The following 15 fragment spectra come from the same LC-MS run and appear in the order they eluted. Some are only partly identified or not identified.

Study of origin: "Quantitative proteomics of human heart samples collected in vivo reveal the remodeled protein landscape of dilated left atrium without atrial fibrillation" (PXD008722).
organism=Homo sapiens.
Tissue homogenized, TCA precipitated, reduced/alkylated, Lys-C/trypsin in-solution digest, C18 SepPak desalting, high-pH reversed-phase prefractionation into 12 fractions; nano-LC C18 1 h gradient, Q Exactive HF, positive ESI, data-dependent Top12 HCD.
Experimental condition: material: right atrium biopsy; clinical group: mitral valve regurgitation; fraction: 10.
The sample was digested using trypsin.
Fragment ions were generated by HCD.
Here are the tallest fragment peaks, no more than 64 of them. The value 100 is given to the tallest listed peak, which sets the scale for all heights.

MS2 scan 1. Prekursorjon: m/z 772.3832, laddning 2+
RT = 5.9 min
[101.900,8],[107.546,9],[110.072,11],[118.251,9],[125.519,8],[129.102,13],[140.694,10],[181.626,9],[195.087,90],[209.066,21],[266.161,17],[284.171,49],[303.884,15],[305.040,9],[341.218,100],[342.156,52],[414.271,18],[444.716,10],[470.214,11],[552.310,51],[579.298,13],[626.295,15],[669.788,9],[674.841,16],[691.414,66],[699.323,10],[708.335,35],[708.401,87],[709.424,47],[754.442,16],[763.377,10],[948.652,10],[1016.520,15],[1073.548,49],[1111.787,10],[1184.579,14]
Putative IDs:
- GHFQGPPKDHSAHK selected as M+1	high, 90%
Ion assignments:
110.072,imm(H)
129.102,y1-H2O
195.087,b2
266.161,y2-H2O
284.171,y2
342.156,b3
470.214,b4
579.298,y5
674.841,y12²⁺
1016.520,y9
1073.548,y10
1184.579,y11-NH3

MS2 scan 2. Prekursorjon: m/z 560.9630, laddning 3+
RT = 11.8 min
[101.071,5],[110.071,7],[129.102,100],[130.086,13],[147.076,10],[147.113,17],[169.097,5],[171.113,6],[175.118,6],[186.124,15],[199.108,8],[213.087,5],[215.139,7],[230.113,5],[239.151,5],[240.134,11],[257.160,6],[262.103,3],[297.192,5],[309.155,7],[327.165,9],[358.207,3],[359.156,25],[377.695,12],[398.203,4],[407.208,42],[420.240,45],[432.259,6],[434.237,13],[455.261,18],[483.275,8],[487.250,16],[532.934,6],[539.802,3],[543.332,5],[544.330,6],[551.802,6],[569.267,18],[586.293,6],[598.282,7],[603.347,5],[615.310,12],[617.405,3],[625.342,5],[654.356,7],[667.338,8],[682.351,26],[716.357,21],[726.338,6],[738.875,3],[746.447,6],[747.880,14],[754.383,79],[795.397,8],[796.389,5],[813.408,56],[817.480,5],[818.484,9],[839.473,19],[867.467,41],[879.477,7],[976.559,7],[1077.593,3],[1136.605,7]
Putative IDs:
- GKPRGEEIPTQKPDQ selected as M+1	very high, 99%
Ion assignments:
101.071,imm(Q)
147.076,y1
169.097,b2-NH3
171.113,int. PT-CO
186.124,b2
199.108,int. PT
213.087,int. PD
230.113,int. TQ
257.160,int. QK
262.103,y2
309.155,int. PTQ-H2O
327.165,int. PTQ
358.207,int. TQK
359.156,y3
377.695,b7²⁺
398.203,y7-H2O²⁺
407.208,y7²⁺
434.237,b8²⁺
455.261,int. PTQK
487.250,y4
569.267,int. PRGEE
598.282,y5-NH3
615.310,y5
625.342,b6
667.338,int. PTQKPD
682.351,int. PRGEEI
716.357,y6
738.875,y13-H2O²⁺
747.880,y13²⁺
754.383,b7
795.397,y7-H2O
796.389,y7-NH3
813.408,y7
839.473,a8
867.467,b8

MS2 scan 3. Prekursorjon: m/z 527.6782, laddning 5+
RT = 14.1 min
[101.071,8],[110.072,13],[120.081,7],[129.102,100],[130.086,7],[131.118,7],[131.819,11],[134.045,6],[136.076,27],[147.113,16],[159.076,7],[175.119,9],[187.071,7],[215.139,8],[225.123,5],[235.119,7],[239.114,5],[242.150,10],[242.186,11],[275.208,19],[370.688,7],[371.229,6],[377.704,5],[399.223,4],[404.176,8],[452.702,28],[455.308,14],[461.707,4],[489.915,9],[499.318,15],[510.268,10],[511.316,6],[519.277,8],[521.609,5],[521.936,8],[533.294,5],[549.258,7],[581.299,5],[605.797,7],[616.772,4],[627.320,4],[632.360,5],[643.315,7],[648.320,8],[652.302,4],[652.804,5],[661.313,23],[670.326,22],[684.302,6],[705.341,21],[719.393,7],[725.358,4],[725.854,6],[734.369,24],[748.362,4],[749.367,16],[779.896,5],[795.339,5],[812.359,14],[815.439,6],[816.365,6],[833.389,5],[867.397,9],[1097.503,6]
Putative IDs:
- VSKGDKPVTYEEAHAPHYIAHRK selected as M+1	low, 60%
Ion assignments:
110.072,imm(H)
129.102,y1-H2O
130.086,y1-NH3
136.076,imm(Y)
147.113,y1
235.119,b5-H2O²⁺
511.316,y4
779.896,y13²⁺

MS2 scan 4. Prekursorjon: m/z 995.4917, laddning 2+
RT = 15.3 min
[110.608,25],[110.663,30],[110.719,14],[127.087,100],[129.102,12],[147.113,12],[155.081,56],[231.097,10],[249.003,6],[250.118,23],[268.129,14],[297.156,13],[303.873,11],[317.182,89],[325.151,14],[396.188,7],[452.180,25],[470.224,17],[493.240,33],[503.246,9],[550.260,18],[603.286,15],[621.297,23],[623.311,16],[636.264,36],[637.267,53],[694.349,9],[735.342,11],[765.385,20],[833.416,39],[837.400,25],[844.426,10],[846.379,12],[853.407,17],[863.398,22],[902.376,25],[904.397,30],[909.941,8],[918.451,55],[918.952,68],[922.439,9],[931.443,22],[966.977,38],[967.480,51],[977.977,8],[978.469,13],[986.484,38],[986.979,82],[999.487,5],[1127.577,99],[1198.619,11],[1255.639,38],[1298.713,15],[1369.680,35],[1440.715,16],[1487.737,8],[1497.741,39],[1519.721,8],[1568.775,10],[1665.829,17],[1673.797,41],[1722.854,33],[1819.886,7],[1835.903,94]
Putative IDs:
- GPP(ox)GPAGANGAP(ox)GLRGGAGEP(ox)GK	moderate, 75%
Ion assignments:
127.087,a2
129.102,y1-H2O
147.113,y1
155.081,b2
250.118,b3-H2O
268.129,b3
297.156,a4
317.182,y3
325.151,b4
396.188,int. P(ox)GPAG
493.240,b6
503.246,y5
550.260,b7
603.286,b8-H2O
621.297,b8
735.342,b9
833.416,y19²⁺
837.400,b20²⁺
844.426,y9
846.379,b11-NH3
863.398,b11
909.941,y21-NH3²⁺
918.451,y21²⁺
918.952,y21²⁺ M+1
922.439,b22²⁺
966.977,y22²⁺
967.480,y22²⁺ M+1
986.484,parent-H2O²⁺
986.979,parent-NH3²⁺
1127.577,y12
1198.619,y13
1255.639,y14
1369.680,y15
1440.715,y16
1487.737,b18
1497.741,y17
1568.775,y18
1665.829,y19
1673.797,b20
1722.854,y20
1835.903,y21

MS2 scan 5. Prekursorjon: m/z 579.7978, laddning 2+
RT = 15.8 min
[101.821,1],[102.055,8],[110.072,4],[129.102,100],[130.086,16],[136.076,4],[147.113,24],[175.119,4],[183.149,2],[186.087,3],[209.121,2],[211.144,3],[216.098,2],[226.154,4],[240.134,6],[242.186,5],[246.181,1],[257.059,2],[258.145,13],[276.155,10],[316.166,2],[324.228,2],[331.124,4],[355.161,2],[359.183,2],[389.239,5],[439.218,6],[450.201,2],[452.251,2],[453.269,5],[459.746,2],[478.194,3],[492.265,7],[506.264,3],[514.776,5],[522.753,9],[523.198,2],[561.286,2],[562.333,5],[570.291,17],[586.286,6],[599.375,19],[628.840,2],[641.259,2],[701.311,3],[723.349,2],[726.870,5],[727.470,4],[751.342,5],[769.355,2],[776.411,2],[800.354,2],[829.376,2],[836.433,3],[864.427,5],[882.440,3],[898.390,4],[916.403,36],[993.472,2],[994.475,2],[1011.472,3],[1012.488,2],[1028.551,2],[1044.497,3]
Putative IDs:
- IKSQDFYEK selected as M+1	very high, 99%
Ion assignments:
102.055,imm(E)
129.102,y1-H2O
130.086,y1-NH3
136.076,imm(Y)
147.113,y1
216.098,int. SQ
242.186,b2
258.145,y2-H2O
276.155,y2
331.124,int. SQD
439.218,y3
478.194,int. SQDF
522.753,y8²⁺
570.291,parent-H2O²⁺
586.286,y4
701.311,y5
829.376,y6
864.427,b7-H2O
882.440,b7
898.390,y7-H2O
916.403,y7
993.472,b8-H2O
994.475,b8-H2O M+1
1011.472,b8
1044.497,y8

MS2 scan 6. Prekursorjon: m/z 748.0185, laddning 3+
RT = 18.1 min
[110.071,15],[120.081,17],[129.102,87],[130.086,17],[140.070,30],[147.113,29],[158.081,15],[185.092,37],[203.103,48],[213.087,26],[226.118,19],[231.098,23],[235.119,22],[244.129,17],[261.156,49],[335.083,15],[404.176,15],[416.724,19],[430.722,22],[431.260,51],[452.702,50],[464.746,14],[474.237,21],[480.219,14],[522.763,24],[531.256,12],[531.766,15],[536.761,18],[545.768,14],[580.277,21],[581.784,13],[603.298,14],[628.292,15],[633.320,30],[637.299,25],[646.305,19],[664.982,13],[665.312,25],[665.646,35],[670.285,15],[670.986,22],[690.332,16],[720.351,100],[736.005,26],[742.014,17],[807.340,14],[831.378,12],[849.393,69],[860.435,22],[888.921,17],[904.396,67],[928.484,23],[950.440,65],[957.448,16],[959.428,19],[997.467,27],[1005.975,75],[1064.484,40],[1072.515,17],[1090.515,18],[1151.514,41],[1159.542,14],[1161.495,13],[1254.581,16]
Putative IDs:
- ETPHRPSDGLSNTESSDGLNK selected as M+1	very high, 99%
Ion assignments:
110.071,imm(H)
129.102,y1-H2O
130.086,y1-NH3
147.113,y1
185.092,int. PS
203.103,a2
213.087,b2-H2O
231.098,b2
235.119,int. PH
244.129,y2-NH3
261.156,y2
431.260,y4
480.219,b9-H2O²⁺
536.761,b10-H2O²⁺
545.768,b10²⁺
580.277,b11-H2O²⁺
603.298,b5-H2O
633.320,y6
637.299,b12-H2O²⁺
646.305,b12²⁺
670.986,y19³⁺
690.332,int. PHRPSD
720.351,y7
742.014,parent-NH3³⁺
831.378,y8-H2O
849.393,y8
888.921,y17²⁺
950.440,y9
957.448,y18²⁺
959.428,b9-H2O
997.467,y19-NH3²⁺
1005.975,y19²⁺
1064.484,y10
1072.515,b10-H2O
1151.514,y11
1159.542,b11-H2O

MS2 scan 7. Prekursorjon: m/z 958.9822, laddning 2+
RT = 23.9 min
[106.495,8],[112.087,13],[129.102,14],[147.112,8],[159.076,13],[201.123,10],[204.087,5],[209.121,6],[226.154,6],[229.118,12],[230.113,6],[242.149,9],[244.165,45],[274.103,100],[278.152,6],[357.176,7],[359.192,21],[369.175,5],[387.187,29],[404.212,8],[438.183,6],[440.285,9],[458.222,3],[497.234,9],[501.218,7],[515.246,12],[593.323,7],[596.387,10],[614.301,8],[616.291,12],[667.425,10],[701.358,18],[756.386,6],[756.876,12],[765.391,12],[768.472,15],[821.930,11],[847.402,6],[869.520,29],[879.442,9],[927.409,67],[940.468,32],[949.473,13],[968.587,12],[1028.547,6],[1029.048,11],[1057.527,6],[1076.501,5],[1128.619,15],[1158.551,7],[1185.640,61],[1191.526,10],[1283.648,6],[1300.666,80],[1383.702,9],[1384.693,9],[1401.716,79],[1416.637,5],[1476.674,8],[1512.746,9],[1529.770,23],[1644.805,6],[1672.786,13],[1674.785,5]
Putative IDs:
- SADLQTN(deam)GC(cam)VTTARPVPK selected as M+1	high, 90%
Ion assignments:
112.087,imm(R-NH3)
129.102,y1-H2O
147.112,y1
159.076,b2
201.123,int. VT
226.154,y2-H2O
229.118,int. DL
230.113,int. QT
242.149,int. LQ
244.165,y2
274.103,b3
357.176,int. DLQ
359.192,a4
369.175,b4-H2O
387.187,b4
440.285,y4
458.222,int. DLQT
497.234,b5-H2O
515.246,b5
593.323,y11²⁺
596.387,y5
616.291,b6
667.425,y6
701.358,y13²⁺
756.386,y14-H2O²⁺
756.876,y14-NH3²⁺
765.391,y14²⁺
768.472,y7
821.930,y15²⁺
869.520,y8
879.442,y16²⁺
949.473,parent-H2O²⁺
968.587,y9
1128.619,y10
1185.640,y11
1283.648,y12-NH3
1300.666,y12
1383.702,y13-H2O
1384.693,y13-NH3
1401.716,y13
1476.674,b14
1512.746,y14-NH3
1529.770,y14
1644.805,a16
1672.786,b16

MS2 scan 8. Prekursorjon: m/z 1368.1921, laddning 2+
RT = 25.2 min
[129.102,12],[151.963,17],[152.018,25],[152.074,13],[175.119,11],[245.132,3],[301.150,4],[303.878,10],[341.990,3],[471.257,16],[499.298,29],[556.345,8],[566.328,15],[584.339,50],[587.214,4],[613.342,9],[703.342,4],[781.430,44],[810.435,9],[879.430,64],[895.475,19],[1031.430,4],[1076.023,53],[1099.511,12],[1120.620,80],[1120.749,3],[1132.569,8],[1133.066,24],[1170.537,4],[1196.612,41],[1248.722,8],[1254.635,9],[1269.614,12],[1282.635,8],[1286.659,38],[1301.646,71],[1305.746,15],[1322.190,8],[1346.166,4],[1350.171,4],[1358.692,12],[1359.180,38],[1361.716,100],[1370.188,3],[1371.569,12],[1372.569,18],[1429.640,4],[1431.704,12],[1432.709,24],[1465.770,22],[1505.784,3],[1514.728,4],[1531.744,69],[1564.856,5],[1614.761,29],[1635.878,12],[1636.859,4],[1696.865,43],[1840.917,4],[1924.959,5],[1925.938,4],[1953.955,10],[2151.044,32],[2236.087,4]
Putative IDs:
- AVGDKLPEC(cam)EAVC(cam)GKPKNPANPVQR selected as M+1	very high, 99%
Ion assignments:
175.119,y1
301.150,int. GDK
471.257,b5
499.298,y4
556.345,a6
566.328,b6-H2O
584.339,b6
587.214,int. PEC(cam)EA
613.342,y5
781.430,y7
810.435,b8
895.475,y8
1076.023,y19²⁺
1099.511,b10
1120.620,y10
1132.569,y20²⁺
1133.066,y20²⁺ M+1
1170.537,b11
1196.612,y21²⁺
1248.722,y11
1269.614,b12
1282.635,y23²⁺
1305.746,y12
1358.692,parent-H2O²⁺
1359.180,parent-NH3²⁺
1429.640,b13
1465.770,y13
1564.856,y14
1614.761,b15
1635.878,y15
1924.959,y17
1953.955,b18
2151.044,y19
2236.087,b21

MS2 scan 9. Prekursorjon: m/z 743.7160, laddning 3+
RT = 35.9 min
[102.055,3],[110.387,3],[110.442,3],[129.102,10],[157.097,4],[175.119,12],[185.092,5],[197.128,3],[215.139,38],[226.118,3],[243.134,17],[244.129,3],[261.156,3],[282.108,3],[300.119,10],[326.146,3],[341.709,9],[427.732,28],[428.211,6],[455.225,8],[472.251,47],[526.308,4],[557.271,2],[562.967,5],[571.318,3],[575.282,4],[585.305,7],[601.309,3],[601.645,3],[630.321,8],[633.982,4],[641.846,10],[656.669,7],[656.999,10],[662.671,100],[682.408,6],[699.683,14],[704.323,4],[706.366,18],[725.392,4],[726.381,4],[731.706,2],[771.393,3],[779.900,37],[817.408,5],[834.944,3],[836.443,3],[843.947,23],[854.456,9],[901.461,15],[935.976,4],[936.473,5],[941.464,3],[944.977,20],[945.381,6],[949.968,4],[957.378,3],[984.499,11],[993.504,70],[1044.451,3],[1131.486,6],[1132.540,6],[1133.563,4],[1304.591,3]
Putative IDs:
- LEPSDKFEISIDGDRHTLR selected as M+1	very high, 99%
Ion assignments:
102.055,imm(E)
157.097,int. PS-CO
175.119,y1
185.092,int. PS
215.139,a2
243.134,b2
244.129,int. DK
282.108,int. PSD-H2O
300.119,int. PSD
341.709,y5²⁺
427.732,y7²⁺
428.211,int. PSDK
526.308,y4
575.282,int. PSDKF
585.305,y10²⁺
630.321,y16³⁺
641.846,y11²⁺
662.671,y17³⁺
682.408,y5
704.323,int. PSDKFE
706.366,y12²⁺
771.393,y13-NH3²⁺
779.900,y13²⁺
817.408,b7
834.944,y14-H2O²⁺
836.443,y7-H2O
843.947,y14²⁺
854.456,y7
901.461,y15²⁺
935.976,y16-H2O²⁺
936.473,y16-H2O²⁺ M+1
944.977,y16²⁺
984.499,y17-H2O²⁺
993.504,y17²⁺

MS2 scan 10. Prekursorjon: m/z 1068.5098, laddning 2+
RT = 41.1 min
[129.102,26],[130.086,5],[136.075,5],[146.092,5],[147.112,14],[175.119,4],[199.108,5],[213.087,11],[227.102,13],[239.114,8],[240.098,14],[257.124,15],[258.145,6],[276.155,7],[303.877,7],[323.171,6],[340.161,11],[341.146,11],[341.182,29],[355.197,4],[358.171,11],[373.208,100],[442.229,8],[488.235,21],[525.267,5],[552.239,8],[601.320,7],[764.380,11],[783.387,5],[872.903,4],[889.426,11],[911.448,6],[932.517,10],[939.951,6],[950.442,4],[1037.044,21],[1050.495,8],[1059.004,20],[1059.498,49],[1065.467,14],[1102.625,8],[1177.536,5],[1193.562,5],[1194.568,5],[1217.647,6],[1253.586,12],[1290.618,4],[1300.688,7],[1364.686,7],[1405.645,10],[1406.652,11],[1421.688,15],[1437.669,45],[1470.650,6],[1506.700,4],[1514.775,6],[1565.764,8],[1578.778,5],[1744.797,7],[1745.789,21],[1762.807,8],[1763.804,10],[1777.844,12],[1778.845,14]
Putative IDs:
- QQTPDKPSPNMFYIDPEK selected as M+1	very high, 99%
Ion assignments:
129.102,y1-H2O
130.086,y1-NH3
136.075,imm(Y)
147.112,y1
199.108,int. TP
213.087,int. PD
227.102,int. PE
239.114,b2-H2O
240.098,b2-NH3
257.124,b2
258.145,y2-H2O
276.155,y2
340.161,b3-H2O
341.146,b3-NH3
341.182,int. PDK
355.197,y3-H2O
358.171,b3
373.208,y3
442.229,int. TPDK
488.235,y4
525.267,int. PDKPS
552.239,b5-H2O
601.320,y5
764.380,y6
783.387,y13²⁺
872.903,b15-H2O²⁺
889.426,y15²⁺
911.448,y7
939.951,y16²⁺
1059.004,parent-H2O²⁺
1059.498,parent-NH3²⁺
1253.586,y10
1437.669,y12
1565.764,y13
1744.797,b15-H2O
1745.789,b15-NH3
1762.807,b15
1763.804,b15 M+1
1777.844,y15
1778.845,y15 M+1

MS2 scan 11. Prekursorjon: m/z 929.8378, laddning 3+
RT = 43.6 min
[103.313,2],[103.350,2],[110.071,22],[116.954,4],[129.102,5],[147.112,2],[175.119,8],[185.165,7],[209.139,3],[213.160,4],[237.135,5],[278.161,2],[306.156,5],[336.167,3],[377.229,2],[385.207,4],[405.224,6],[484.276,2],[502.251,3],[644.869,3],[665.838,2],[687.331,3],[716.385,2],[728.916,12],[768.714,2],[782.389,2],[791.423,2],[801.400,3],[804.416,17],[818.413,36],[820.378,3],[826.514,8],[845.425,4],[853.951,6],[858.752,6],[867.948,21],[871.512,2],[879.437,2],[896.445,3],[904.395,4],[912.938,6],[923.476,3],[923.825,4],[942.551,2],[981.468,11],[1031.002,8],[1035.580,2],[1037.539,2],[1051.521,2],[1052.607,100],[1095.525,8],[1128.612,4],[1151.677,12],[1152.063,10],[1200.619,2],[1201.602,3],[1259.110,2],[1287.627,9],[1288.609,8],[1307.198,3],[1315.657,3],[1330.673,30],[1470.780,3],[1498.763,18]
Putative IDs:
- FRVLAVNAAGESDPAHVPEPVLVKDR selected as M+1	high, 90%
Ion assignments:
110.071,imm(H)
175.119,y1
185.165,int. VL-CO
209.139,int. HV-CO
213.160,int. VL
237.135,int. HV
306.156,int. PAH
405.224,int. PAHV
644.869,y11²⁺
665.838,b13²⁺
728.916,y13²⁺
818.413,b16²⁺
826.514,y7
867.948,b17²⁺
871.512,b8
923.825,parent-NH3³⁺
942.551,b9
1035.580,y9-NH3
1052.607,y9
1128.612,b11
1151.677,y10
1330.673,b13
1498.763,b15

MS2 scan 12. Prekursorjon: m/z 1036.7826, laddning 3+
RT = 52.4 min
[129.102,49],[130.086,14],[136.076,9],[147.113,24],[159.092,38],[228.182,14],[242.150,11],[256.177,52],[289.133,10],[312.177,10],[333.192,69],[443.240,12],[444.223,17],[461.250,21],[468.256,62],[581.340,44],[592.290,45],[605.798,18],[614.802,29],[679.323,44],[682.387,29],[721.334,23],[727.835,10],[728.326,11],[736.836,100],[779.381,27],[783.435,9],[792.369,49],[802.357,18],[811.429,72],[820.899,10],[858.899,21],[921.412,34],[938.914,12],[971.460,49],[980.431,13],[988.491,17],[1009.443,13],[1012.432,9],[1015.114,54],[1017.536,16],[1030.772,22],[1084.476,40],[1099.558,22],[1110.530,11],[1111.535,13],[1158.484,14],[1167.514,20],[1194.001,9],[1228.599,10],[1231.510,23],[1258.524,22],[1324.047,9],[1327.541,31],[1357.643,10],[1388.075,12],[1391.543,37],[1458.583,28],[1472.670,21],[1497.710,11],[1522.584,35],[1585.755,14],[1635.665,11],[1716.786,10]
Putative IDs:
- RVPDITEC(cam)KEEDIMC(cam)M(ox)YEAEMQWK selected as M+1	very high, 99%
Ion assignments:
129.102,y1-H2O
130.086,y1-NH3
136.076,imm(Y)
147.113,y1
159.092,imm(W)
228.182,a2
256.177,b2
289.133,int. C(cam)K
333.192,y2
443.240,y3-H2O
444.223,y3-NH3
461.250,y3
468.256,b4
581.340,b5
592.290,y4
605.798,b10-H2O²⁺
614.802,b10²⁺
679.323,b11²⁺
682.387,b6
721.334,y5
727.835,b12-H2O²⁺
728.326,b12-NH3²⁺
736.836,b12²⁺
783.435,a7
792.369,y6
811.429,b7
858.899,b14²⁺
921.412,y7
938.914,b15²⁺
971.460,b8
1012.432,b16²⁺
1015.114,parent-CH4SO³⁺
1030.772,parent-NH3³⁺
1084.476,y8
1099.558,b9
1158.484,b18²⁺
1167.514,y9-CH4SO
1194.001,b19²⁺
1228.599,b10
1231.510,y9
1258.524,b20²⁺
1324.047,b21²⁺
1327.541,y10-CH4SO
1357.643,b11
1388.075,b22²⁺
1391.543,y10
1458.583,y11-CH4SO
1472.670,b12
1522.584,y11
1585.755,b13
1635.665,y12
1716.786,b14

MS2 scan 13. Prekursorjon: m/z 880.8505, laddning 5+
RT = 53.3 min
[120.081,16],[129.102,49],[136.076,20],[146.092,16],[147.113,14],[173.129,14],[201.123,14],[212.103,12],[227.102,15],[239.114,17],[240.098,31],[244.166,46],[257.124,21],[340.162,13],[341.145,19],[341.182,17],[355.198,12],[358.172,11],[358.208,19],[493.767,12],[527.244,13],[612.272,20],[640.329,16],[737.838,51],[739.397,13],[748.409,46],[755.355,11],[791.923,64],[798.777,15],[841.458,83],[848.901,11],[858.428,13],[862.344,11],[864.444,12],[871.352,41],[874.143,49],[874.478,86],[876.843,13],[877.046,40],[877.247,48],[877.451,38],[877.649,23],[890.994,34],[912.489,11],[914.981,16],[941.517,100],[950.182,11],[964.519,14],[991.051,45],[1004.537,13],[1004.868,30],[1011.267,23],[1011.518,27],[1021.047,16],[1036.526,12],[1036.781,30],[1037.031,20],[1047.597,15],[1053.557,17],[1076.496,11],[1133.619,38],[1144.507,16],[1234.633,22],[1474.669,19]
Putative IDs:
- QQTPDKPSPNM(ox)FYIDPEKGDIVTVVSPALLDRETLENPK selected as M+2	high, 85%
- QQTPDKPSPNMFYIDP(ox)EKGDIVTVVSPALLDRETLENPK selected as M+2	very low, 5%
Ion assignments (top candidate):
120.081,imm(F)
129.102,y1-H2O
136.076,imm(Y)
147.113,y1
173.129,int. VT-CO
201.123,int. VT
212.103,int. PN
227.102,int. PE
239.114,b2-H2O
240.098,b2-NH3
244.166,y2
257.124,b2
340.162,b3-H2O
341.145,b3-NH3
341.182,y3-NH3
355.198,int. PEK
358.172,b3
358.208,y3
493.767,y8²⁺
527.244,int. PEKGD
612.272,b11-NH3²⁺
640.329,int. PEKGDI
739.397,y13-H2O²⁺
748.409,y13²⁺
791.923,y14²⁺
798.777,y22³⁺
841.458,y15²⁺
874.143,y24³⁺
874.478,y24³⁺ M+1
876.843,parent-H2O⁵⁺
877.046,parent-NH3⁵⁺
877.247,parent-NH3⁵⁺ M+1
877.451,parent-NH3⁵⁺ M+2
877.649,parent-NH3⁵⁺ M+3
890.994,y16²⁺
912.489,y25³⁺
941.517,y17²⁺
950.182,y26³⁺
991.051,y18²⁺
1004.537,y27³⁺
1004.868,y27³⁺ M+1
1047.597,y19²⁺
1053.557,y28³⁺
1076.496,b10-NH3
1133.619,y21²⁺
1144.507,b20-NH3²⁺

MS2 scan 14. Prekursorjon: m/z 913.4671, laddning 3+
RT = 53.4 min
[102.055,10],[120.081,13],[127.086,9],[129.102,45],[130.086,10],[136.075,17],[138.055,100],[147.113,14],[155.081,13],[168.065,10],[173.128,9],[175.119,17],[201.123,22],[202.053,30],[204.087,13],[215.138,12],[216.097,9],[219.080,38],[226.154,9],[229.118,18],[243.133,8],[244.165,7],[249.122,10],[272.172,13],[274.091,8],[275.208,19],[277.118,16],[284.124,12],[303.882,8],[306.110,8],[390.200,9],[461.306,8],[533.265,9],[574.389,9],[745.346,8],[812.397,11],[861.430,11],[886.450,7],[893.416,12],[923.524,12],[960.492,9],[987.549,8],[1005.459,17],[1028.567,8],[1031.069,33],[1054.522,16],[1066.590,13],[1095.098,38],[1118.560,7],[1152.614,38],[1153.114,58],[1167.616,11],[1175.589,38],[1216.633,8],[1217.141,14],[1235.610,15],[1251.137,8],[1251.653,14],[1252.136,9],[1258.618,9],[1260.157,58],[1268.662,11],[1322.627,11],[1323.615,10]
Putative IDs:
- AM(ox)SQDGASQFQEVIRQELELSVKK selected as M+1	very high, 99%
Ion assignments:
102.055,imm(E)
120.081,imm(F)
129.102,y1-H2O
130.086,y1-NH3
147.113,y1
155.081,b2-CH4SO
216.097,int. GAS
219.080,b2
275.208,y2
306.110,b3
461.306,y4
574.389,y5
923.524,y15²⁺
987.549,y16²⁺
1031.069,y17²⁺
1066.590,y18²⁺
1095.098,y19²⁺
1152.614,y20²⁺
1153.114,y20²⁺ M+1
1216.633,y21²⁺
1217.141,y21²⁺ M+1
1251.137,y22-H2O²⁺
1251.653,y22-NH3²⁺
1260.157,y22²⁺

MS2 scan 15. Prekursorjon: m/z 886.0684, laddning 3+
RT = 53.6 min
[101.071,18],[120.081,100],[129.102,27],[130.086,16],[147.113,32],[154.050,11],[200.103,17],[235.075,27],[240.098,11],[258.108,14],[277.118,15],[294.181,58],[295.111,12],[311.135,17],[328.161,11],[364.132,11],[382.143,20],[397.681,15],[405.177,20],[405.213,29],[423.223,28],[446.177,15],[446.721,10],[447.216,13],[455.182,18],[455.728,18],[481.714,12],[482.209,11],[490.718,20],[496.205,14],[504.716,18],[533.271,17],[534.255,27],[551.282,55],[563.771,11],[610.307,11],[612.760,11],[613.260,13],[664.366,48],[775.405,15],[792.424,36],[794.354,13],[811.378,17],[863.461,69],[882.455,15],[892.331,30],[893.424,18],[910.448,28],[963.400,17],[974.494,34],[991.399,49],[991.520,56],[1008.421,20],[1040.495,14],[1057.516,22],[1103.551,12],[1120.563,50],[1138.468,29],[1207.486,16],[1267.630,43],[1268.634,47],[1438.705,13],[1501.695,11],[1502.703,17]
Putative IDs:
- QAQRGS(ph)SNVFSM(ox)FEQAQIQEFK	moderate, 65%
- QAQRGSS(ph)NVFSM(ox)FEQAQIQEFK	very low, 35%
Ion assignments (top candidate):
101.071,a1
120.081,imm(F)
129.102,y1-H2O
130.086,y1-NH3
147.113,y1
200.103,b2
235.075,int. SM(ox)
240.098,int. EQ-H2O
258.108,int. EQ
277.118,int. FE
294.181,y2
295.111,int. M(ox)F
311.135,b3-NH3
328.161,b3
364.132,int. FSM(ox)-H2O
382.143,int. FSM(ox)
405.177,int. FEQ
405.213,y3-H2O
423.223,y3
446.177,b8-H2O²⁺
455.182,b8²⁺
455.728,b9-H3PO4²⁺
496.205,b9-NH3²⁺
504.716,b9²⁺
533.271,y4-H2O
534.255,y4-NH3
551.282,y4
610.307,b6-H3PO4
612.760,b11-H2O²⁺
613.260,b11-H2O²⁺ M+1
664.366,y5
775.405,y6-NH3
792.424,y6
811.378,b8-H3PO4
863.461,y7
892.331,b8-NH3
910.448,b9-H3PO4
974.494,y8-NH3
991.399,b9-NH3
991.520,y8
1008.421,b9
1057.516,b10-H3PO4
1120.563,y9
1138.468,b10-NH3
1267.630,y10
1268.634,y10 M+1
1501.695,y12
1502.703,y12 M+1